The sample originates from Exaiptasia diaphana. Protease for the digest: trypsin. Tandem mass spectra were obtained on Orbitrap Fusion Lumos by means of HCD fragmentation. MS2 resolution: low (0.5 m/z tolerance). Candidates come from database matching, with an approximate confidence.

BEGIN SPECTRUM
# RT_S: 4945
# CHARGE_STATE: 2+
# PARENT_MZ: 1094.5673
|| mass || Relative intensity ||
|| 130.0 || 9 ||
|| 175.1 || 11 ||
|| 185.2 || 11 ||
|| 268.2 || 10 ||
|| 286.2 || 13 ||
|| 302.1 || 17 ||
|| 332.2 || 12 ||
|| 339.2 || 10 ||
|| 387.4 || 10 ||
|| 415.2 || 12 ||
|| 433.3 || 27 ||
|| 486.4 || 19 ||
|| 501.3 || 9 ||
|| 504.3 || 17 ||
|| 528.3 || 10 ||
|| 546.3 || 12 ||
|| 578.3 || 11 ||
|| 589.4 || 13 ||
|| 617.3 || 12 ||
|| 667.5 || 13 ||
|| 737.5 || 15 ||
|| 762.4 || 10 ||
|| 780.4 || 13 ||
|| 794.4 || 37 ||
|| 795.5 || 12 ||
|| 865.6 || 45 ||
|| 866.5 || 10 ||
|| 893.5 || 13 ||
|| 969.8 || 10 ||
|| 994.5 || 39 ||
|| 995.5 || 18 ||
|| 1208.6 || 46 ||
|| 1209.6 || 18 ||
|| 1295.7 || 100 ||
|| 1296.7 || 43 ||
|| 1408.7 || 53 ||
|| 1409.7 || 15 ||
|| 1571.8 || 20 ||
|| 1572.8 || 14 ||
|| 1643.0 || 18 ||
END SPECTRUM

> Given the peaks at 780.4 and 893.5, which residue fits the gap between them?
Observed difference: 113.1. Matching residue: leucine or isoleucine (L/I). Residue mass: 113.1.

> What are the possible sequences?
IATFLAYLSDVEAGGGTVFTR
Est. probability: 0.99

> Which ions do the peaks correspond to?
175.1: y1; 185.2: b2; 268.2: b3-H2O; 286.2: b3; 415.2: b4-H2O; 433.3: b4; 504.3: y4-H2O; 528.3: b5-H2O; 546.3: b5; 589.4: a6; 617.3: b6; 737.5: y7; 762.4: b7-H2O; 780.4: b7; 794.4: y8; 795.5: y8 13C; 865.6: y9; 866.5: y9 13C; 893.5: b8; 994.5: y10; 995.5: y10 13C; 1208.6: y12; 1209.6: y12 13C; 1295.7: y13; 1296.7: y13 13C; 1408.7: y14; 1409.7: y14 13C; 1571.8: y15; 1572.8: y15 13C; 1643.0: y16